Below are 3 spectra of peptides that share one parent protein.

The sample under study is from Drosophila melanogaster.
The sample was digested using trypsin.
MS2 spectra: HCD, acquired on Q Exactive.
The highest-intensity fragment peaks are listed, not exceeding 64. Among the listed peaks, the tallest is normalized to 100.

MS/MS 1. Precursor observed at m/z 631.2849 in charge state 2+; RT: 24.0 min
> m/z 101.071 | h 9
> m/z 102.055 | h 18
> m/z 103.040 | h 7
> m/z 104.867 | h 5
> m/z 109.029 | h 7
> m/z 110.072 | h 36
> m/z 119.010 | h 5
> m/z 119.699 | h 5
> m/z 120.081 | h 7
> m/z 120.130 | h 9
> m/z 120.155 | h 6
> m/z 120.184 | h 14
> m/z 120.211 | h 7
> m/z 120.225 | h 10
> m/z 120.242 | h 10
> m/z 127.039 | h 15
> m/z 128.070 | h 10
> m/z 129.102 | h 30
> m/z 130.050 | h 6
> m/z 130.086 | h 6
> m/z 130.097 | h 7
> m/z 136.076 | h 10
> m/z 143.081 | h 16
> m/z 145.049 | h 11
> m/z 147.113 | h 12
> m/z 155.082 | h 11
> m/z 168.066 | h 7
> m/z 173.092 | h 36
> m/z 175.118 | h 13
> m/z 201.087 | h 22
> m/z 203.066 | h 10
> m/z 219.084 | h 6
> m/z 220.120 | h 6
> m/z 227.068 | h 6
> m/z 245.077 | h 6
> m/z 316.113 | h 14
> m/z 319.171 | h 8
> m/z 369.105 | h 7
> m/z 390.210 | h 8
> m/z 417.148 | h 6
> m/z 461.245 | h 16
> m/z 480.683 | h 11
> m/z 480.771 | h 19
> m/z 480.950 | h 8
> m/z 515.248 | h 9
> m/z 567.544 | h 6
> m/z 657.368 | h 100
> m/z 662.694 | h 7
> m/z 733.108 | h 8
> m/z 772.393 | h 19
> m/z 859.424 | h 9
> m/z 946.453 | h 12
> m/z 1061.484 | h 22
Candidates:
1) AEDSSDPVAAGSR (99%)
Matched peaks: 175.118 = y_1; 319.171 = y_3; 390.210 = y_4; 461.245 = y_5; 657.368 = y_7; 772.393 = y_8; 859.424 = y_9; 946.453 = y_10; 1061.484 = y_11; 201.087 = b_2; 316.113 = b_3; 173.092 = a_2; 143.081 = int(AA); 203.066 = int(DS); 245.077 = int(ED); 102.055 = Imm-E

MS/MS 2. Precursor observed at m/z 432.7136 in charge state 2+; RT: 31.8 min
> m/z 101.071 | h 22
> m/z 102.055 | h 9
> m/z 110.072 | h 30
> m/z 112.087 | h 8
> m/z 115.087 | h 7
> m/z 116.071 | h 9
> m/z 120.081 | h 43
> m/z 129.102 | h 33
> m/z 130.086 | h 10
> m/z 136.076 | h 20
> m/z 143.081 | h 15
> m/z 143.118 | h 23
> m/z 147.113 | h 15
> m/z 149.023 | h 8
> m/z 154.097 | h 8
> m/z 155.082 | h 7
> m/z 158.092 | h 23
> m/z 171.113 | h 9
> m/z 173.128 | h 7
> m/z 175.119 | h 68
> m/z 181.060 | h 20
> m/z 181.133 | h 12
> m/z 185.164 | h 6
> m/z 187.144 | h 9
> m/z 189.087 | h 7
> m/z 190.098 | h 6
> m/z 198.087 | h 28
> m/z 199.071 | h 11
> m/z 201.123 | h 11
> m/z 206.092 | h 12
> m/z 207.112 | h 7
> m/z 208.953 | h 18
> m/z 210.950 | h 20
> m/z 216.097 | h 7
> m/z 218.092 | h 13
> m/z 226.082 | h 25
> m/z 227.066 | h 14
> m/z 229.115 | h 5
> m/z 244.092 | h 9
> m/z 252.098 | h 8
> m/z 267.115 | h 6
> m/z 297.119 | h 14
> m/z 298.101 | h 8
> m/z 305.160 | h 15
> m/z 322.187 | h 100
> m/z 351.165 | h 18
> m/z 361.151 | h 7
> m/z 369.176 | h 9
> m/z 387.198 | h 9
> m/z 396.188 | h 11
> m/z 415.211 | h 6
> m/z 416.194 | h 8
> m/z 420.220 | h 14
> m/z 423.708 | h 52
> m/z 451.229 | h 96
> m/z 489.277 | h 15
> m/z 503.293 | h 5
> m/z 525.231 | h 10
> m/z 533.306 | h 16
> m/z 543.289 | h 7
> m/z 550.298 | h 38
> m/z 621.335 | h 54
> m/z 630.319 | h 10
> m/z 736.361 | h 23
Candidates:
1) QDAVEFR (99%)
Matched peaks: 175.119 = y_1; 322.187 = y_2; 451.229 = y_3; 550.298 = y_4; 621.335 = y_5; 736.361 = y_6; 244.092 = b_2; 158.092 = y_1-17; 305.160 = y_2-17; 226.082 = b_2-18; 227.066 = b_2-17; 297.119 = b_3-18; 298.101 = b_3-17; 396.188 = b_4-18; 525.231 = b_5-18; 101.071 = a_1; 216.097 = a_2; 423.708 = prec-18^2; 143.118 = int(AV-28); 171.113 = int(AV); 102.055 = Imm-E; 112.087 = Imm-R-17; 120.081 = Imm-F

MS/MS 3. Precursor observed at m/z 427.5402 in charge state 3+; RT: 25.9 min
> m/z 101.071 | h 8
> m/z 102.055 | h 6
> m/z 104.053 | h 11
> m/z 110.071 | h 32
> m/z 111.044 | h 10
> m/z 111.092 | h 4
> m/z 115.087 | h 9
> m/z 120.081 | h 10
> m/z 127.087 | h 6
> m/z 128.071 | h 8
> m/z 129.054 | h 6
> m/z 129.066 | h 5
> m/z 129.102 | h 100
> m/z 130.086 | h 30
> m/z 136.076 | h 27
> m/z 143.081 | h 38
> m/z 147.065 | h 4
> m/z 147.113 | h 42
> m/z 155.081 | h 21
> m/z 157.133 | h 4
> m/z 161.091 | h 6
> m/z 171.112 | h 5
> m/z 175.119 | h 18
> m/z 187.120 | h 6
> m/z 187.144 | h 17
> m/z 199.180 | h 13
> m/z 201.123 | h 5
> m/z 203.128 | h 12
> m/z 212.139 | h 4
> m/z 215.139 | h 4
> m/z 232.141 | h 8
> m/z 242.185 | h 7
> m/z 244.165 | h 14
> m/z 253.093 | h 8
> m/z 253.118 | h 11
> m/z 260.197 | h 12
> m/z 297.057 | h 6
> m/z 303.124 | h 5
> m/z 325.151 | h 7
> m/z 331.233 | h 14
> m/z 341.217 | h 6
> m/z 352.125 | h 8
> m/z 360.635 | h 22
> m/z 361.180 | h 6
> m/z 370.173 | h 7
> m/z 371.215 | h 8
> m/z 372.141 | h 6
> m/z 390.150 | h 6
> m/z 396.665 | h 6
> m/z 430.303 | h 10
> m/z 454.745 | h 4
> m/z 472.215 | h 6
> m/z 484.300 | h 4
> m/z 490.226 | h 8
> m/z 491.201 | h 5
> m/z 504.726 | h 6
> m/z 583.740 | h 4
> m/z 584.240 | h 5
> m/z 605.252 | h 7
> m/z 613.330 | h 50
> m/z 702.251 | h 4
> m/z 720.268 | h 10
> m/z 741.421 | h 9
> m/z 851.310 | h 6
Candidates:
1) DHHTNDMVALK (99%)
Matched peaks: 147.113 = y_1; 260.197 = y_2; 331.233 = y_3; 430.303 = y_4; 253.093 = b_2; 390.150 = b_3; 491.201 = b_4; 303.124 = b_5^2; 720.268 = b_6; 360.635 = b_6^2; 851.310 = b_7; 129.102 = y_1-18; 130.086 = y_1-17; 242.185 = y_2-18; 372.141 = b_3-18; 702.251 = b_6-18; 352.125 = b_6-17^2; 104.053 = Imm-M; 110.071 = Imm-H

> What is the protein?
Cyclin-dependent kinase 12 (Cdk12, Q9VP22).

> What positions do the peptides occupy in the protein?
AEDSSDPVAAGSR (74-86), DHHTNDMVALK (823-833), QDAVEFR (874-880).

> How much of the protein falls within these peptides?
31 of 1157 residues, which is 3%.